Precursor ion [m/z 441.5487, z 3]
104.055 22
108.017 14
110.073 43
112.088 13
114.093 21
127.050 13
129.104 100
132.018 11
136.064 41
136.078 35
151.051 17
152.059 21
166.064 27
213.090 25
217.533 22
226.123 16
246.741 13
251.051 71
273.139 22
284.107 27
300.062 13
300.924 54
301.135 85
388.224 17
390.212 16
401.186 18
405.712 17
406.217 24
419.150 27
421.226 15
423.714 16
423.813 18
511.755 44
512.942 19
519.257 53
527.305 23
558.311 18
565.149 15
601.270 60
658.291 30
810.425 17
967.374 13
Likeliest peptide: YHPDYKETNR
Confidence: 0.90
Mods: none
Calculated monoisotopic mass: 1321.6051 Da
Precursor mass error: +14.5 ppm
Backbone bonds with an ion: 4 of 9
Source protein: Regulator (rnyF, A0A1D2LH24)
Protein positions: 66-75
Residues the ladder does not order: Y1-H2, P3-D4, Y5-K6, T8-R10
Fragment annotation:
110.073: imm H
112.088: imm R-NH3
136.078: imm Y
273.139: a2
301.135: b2
390.212: y3
405.712: y6++
511.755: y8++
519.257: y4
810.425: y6

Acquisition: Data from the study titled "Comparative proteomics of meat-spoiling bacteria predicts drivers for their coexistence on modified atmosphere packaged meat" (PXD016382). Sample conditions: material: bacterial cells; medium: meat simulation medium; time: exponential growth phase. Digested with trypsin. Instrument and fragmentation method: Q Exactive HF-X, HCD.